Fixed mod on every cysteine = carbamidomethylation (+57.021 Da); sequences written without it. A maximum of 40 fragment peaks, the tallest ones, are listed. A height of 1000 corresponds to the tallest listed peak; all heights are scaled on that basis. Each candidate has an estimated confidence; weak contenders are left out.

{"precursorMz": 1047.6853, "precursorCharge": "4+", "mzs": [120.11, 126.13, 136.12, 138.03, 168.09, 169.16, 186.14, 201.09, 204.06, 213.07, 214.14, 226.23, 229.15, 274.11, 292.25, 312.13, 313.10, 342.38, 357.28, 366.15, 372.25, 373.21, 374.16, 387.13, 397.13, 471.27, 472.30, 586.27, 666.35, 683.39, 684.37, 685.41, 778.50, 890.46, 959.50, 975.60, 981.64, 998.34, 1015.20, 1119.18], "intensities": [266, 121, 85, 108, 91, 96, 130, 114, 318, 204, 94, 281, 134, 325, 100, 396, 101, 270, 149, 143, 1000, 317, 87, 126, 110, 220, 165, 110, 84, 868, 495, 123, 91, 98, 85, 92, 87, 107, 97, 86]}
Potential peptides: no confident match
Neutral mass: 4186.712 Da

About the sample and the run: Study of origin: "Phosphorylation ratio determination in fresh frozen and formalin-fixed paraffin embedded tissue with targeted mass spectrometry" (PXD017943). The sample was sourced from Homo sapiens. Sample conditions: material: fresh frozen brain tissue; clinical group: normal brain. The mass spectrometer was Orbitrap Fusion Lumos. Low-resolution MS/MS; allow 0.5 m/z on fragment masses.